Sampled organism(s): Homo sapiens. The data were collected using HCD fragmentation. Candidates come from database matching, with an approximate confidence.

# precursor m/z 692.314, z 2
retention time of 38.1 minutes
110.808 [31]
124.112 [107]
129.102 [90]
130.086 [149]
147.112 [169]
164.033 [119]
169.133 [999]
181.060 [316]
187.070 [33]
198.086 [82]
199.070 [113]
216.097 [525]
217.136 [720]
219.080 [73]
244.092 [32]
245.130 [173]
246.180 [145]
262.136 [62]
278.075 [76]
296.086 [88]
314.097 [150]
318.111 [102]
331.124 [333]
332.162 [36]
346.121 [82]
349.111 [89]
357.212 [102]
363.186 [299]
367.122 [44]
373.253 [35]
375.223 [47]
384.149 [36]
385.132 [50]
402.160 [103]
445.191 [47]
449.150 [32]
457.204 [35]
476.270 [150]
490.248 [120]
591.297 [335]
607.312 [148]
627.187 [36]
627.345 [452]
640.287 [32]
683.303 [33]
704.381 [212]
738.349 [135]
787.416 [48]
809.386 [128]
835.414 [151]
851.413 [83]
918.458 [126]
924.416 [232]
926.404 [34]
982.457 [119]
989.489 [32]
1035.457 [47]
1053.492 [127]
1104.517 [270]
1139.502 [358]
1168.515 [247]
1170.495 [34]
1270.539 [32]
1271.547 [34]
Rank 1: SQDAMM[Oxidation]ITDEVK
Chance of being right: 60%
Other possibilities: SQDAM[Oxidation]MITDEVK 25%
The peaks do not settle the modification site.
From protein: Coiled-coil domain-containing protein 183 (CCDC183, Q5T5S1) | Residues: 211-222 | Species: Homo sapiens
Marked peaks (best match): 129.102 [y_1-H2O+], 130.086 [y_1-NH3+], 147.112 [y_1+], 198.086 [b_2-H2O+], 199.070 [b_2-NH3+], 216.097 [b_2+], 246.180 [y_2+], 314.097 [b_3-NH3+], 318.111 [int DAM], 331.124 [b_3+], 346.121 [int TDE], 357.212 [y_3-H2O+], 375.223 [y_3+], 384.149 [b_4-H2O+], 385.132 [b_4-NH3+], 402.160 [b_4+], 445.191 [int TDEV], 490.248 [y_4+], 591.297 [y_5+], 683.303 [precursor-H2O++], 704.381 [y_6+], 787.416 [y_7-CH4SO+], 851.413 [y_7+], 918.458 [y_8-CH4SO+], 982.457 [y_8+], 989.489 [y_9-CH4SO+], 1053.492 [y_9+], 1104.517 [y_10-CH4SO+], 1168.515 [y_10+]